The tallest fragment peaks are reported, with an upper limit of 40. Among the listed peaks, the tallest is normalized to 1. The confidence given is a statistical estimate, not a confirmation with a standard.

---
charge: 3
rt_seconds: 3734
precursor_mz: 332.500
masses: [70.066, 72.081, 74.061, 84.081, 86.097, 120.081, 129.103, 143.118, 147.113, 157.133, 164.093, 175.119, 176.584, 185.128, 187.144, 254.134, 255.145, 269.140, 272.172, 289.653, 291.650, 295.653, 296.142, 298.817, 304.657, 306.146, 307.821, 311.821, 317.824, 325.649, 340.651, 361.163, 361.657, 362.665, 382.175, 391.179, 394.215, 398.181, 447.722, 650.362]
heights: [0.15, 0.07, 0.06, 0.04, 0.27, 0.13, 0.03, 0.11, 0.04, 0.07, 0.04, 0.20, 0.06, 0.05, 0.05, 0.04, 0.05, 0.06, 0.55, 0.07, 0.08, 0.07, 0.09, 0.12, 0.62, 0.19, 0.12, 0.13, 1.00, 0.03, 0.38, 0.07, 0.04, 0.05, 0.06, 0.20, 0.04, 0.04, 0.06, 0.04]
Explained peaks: y(1)+ 175.12; y(2)+ 272.17; y(6)++ 362.67; y(7)++ 391.18; y(8)++ 447.72; y(8)+++ 298.82; y(2)-NH3+ 255.15; y(7)-H2O++ 382.18; a(1)+ 74.06; a(2)+ 187.14; Imm-P 70.07; Imm-V 72.08; Imm-L/I 86.10
Call: TIGISVDPR with a calcium ion in place of two protons (+37.947 Da); the site is not settled
Match confidence: strong
Other candidates: n/a
Protein match: Large ribosomal subunit protein eL13 (RPL13, P26373) | Position in protein: 93-101 | Neutral mass: 994.478 Da

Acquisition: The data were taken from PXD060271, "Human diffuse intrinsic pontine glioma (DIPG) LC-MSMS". The sample analysed here came from Homo sapiens. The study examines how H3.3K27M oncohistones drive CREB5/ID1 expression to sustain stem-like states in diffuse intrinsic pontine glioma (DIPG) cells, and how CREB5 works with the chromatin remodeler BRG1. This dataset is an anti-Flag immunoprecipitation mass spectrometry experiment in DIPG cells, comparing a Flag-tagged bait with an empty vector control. Experimental condition: material: cells; extract: anti-Flag immunoprecipitation. Proteins were digested with trypsin. Spectra were acquired by HCD fragmentation; the instrument was Q Exactive HF.